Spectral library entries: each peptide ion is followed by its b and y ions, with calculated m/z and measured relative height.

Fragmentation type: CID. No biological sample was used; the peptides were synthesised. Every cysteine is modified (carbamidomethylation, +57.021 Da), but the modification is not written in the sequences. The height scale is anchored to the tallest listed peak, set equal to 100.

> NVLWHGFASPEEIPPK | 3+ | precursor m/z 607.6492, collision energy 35
```
m/z=214.119, intensity=23, assignment=b2
m/z=244.166, intensity=3, assignment=y2
m/z=292.176, intensity=1, assignment=y5^2
m/z=325.674, intensity=1, assignment=b5^2
m/z=327.203, intensity=12, assignment=b3
m/z=341.218, intensity=30, assignment=y3
m/z=354.185, intensity=1, assignment=b6^2
m/z=405.224, intensity=100, assignment=y7^2
m/z=427.719, intensity=4, assignment=b7^2
m/z=448.740, intensity=19, assignment=y8^2
m/z=454.302, intensity=13, assignment=y4
m/z=463.238, intensity=5, assignment=b8^2
m/z=484.258, intensity=10, assignment=y9^2
m/z=506.754, intensity=33, assignment=b9^2
m/z=513.282, intensity=1, assignment=b4
m/z=555.280, intensity=3, assignment=b10^2
m/z=557.793, intensity=2, assignment=y10^2
m/z=583.345, intensity=5, assignment=y5
m/z=586.303, intensity=2, assignment=y11^2
m/z=619.801, intensity=1, assignment=b11^2
m/z=650.341, intensity=1, assignment=b5
m/z=654.833, intensity=12, assignment=y12^2
m/z=684.323, intensity=17, assignment=b12^2
m/z=707.362, intensity=1, assignment=b6
m/z=712.388, intensity=8, assignment=y6
m/z=747.872, intensity=81, assignment=y13^2
m/z=789.391, intensity=2, assignment=b14^2
m/z=809.440, intensity=54, assignment=y7
m/z=837.917, intensity=1, assignment=b15^2
m/z=854.431, intensity=10, assignment=b7
m/z=896.472, intensity=13, assignment=y8
m/z=925.468, intensity=11, assignment=b8
m/z=967.509, intensity=6, assignment=y9
m/z=1012.500, intensity=18, assignment=b9
m/z=1114.578, intensity=1, assignment=y10
m/z=1171.599, intensity=2, assignment=y11
m/z=1238.595, intensity=1, assignment=b11
m/z=1308.658, intensity=1, assignment=y12
m/z=1367.638, intensity=1, assignment=b12
m/z=1480.722, intensity=1, assignment=b13
```

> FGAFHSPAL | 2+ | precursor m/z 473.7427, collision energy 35
```
m/z=203.139, intensity=7, assignment=y2
m/z=205.097, intensity=23, assignment=b2
m/z=276.134, intensity=12, assignment=b3
m/z=300.192, intensity=13, assignment=y3
m/z=324.150, intensity=9, assignment=b6^2
m/z=336.179, intensity=1, assignment=y6^2
m/z=371.698, intensity=13, assignment=y7^2
m/z=372.677, intensity=8, assignment=b7^2
m/z=387.224, intensity=21, assignment=y4
m/z=400.208, intensity=4, assignment=y8^2
m/z=408.195, intensity=100, assignment=b8^2
m/z=423.203, intensity=6, assignment=b4
m/z=524.283, intensity=10, assignment=y5
m/z=560.262, intensity=26, assignment=b5
m/z=647.294, intensity=17, assignment=b6
m/z=671.351, intensity=21, assignment=y6
m/z=742.388, intensity=29, assignment=y7
m/z=744.346, intensity=11, assignment=b7
m/z=799.410, intensity=20, assignment=y8
m/z=815.383, intensity=92, assignment=b8
```

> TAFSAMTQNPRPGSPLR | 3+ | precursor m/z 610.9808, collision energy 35
```
m/z=173.092, intensity=1, assignment=b2
m/z=175.119, intensity=1, assignment=y1
m/z=193.132, intensity=1, assignment=y3^2
m/z=265.158, intensity=1, assignment=y5^2
m/z=288.203, intensity=2, assignment=y2
m/z=320.160, intensity=7, assignment=b3
m/z=385.256, intensity=3, assignment=y3
m/z=391.735, intensity=2, assignment=y7^2
m/z=407.193, intensity=5, assignment=b4
m/z=440.262, intensity=23, assignment=y8^2
m/z=472.288, intensity=2, assignment=y4
m/z=478.230, intensity=9, assignment=b5
m/z=497.283, intensity=21, assignment=y9^2
m/z=561.312, intensity=23, assignment=y10^2
m/z=603.290, intensity=5, assignment=b11^2
m/z=611.836, intensity=1, assignment=y11^2
m/z=626.362, intensity=9, assignment=y6
m/z=677.356, intensity=75, assignment=y12^2
m/z=680.327, intensity=10, assignment=b13^2
m/z=710.318, intensity=3, assignment=b7
m/z=712.875, intensity=47, assignment=y13^2
m/z=756.391, intensity=81, assignment=y14^2
m/z=772.370, intensity=2, assignment=b15^2
m/z=828.912, intensity=2, assignment=b16^2
m/z=829.925, intensity=100, assignment=y15^2
m/z=838.376, intensity=6, assignment=b8
m/z=865.444, intensity=1, assignment=y16^2
m/z=879.516, intensity=1, assignment=y8
m/z=952.419, intensity=6, assignment=b9
m/z=993.559, intensity=1, assignment=y9
m/z=1049.472, intensity=1, assignment=b10
m/z=1121.617, intensity=1, assignment=y10
m/z=1205.573, intensity=1, assignment=b11
```